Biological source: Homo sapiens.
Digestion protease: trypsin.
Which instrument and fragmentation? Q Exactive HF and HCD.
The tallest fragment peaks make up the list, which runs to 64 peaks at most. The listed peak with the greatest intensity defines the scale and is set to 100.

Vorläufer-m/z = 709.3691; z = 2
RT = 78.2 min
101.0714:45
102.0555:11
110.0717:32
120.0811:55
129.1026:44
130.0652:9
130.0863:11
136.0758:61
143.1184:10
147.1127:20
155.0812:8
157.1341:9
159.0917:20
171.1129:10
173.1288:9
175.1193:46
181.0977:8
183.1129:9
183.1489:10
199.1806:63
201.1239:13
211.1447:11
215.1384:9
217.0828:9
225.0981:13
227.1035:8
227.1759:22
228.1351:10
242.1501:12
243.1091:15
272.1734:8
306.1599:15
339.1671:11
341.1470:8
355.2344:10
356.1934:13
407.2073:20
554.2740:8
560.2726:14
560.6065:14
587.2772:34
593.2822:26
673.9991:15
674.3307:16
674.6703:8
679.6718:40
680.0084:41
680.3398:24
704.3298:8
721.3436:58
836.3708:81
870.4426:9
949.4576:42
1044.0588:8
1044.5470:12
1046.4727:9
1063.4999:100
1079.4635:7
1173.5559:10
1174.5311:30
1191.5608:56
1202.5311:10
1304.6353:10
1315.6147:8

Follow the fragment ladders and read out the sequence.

The precursor has m/z 709.3691 and charge 2+, which gives a neutral mass of 1416.724 Da.

Reading from the C-terminal end, the y series starts at water plus a proton (19.018):
y1 175.1193: +156.1015 = R
y2 306.1599: +131.0406 = M
y3 407.2073: +101.0474 = T
y4 593.2822: +186.0749 = W
y5 721.3436: +128.0614 = Q
y6 836.3708: +115.0272 = D
y7 949.4576: +113.0868 = L/I
y8 1063.4999: +114.0423 = N
y9 1191.5608: +128.0609 = Q
y10 1304.6353: +113.0745 = L/I
Interval from the last y ion to the full peptide (MH+): 113.10 = L/I

b ions, from the N-terminus, starting at a proton (1.007):
b2 227.1759: +226.1686 = a gap consistent with L/I + L/I
b3 355.2344: +128.0585 = Q

ILQNLDQWTMR is the matched peptide, and its calculated mass is 1416.718 Da. Telling L from I takes more than these masses.

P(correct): 99%
Assignments:
imm. Q	101.0714
imm. W	159.0917
y1	175.1193
a2	199.1806
b2	227.1759
int NL	228.1351
int LQ	242.1501
int QN	243.1091
y2	306.1599
b3	355.2344
int LQN	356.1934
y3	407.2073
y9-H2O^2+	587.2772
y4	593.2822
y5	721.3436
y6	836.3708
y7	949.4576
y8-NH3	1046.4727
y8	1063.4999
y9-H2O	1173.5559
y9-NH3	1174.5311
y9	1191.5608
y10	1304.6353